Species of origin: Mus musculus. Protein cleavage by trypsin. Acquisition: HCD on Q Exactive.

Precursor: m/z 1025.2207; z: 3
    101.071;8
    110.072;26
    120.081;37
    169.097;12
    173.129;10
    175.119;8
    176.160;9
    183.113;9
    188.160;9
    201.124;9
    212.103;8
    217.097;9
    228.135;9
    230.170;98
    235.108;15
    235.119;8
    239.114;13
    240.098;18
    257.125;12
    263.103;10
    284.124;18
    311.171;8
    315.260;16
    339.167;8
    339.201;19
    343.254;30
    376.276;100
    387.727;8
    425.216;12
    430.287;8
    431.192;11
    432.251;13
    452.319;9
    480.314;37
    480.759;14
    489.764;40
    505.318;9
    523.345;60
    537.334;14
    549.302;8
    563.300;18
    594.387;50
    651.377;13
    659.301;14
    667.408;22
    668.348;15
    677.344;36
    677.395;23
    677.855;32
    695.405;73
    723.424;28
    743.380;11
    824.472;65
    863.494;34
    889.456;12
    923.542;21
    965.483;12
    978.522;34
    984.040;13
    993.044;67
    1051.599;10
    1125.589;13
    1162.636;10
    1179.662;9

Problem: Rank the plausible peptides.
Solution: [TMT6plex]-LHGGTPAN[Deamidated]FLDVGGGATVQQVTEAFK[TMT6plex] (99%)

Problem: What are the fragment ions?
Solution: Q immonium (101.07), H immonium (110.07), F immonium (120.08), int. PA (169.10), int. TV-CO (173.13), int. TV-H2O (183.11), int. TV (201.12), int. VQ (228.14), intact tag (230.17), int. N[Deamidated]F-CO (235.11), int. QQ (257.13), int. N[Deamidated]F (263.10), int. PAN[Deamidated] (284.12), a1 (315.26), b5-H2O 2+ (339.20), b1 (343.25), y1 (376.28), b6-H2O 2+ (387.73), int. PAN[Deamidated]F (431.19), b7 2+ (432.25), a2 (452.32), b2 (480.31), b8-H2O 2+ (480.76), b8 2+ (489.76), y2 (523.35), b3 (537.33), b9 2+ (563.30), y3 (594.39), int. PAN[Deamidated]FLD (659.30), a5 (667.41), b11-H2O 2+ (668.35), b5-H2O (677.40), b5 (695.41), y4 (723.42), y5 (824.47), b7 (863.49), b17-H2O 2+ (889.46), y6 (923.54), b8 (978.52), y7 (1051.60), b9 (1125.59), y8-NH3 (1162.64), y8 (1179.66)

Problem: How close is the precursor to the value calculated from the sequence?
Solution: The expected m/z is 1025.2168, making the error +3.8 ppm.

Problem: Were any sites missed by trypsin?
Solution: No site was missed.

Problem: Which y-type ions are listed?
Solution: y1, y2, y3, y4, y5, y6, y7 and y8.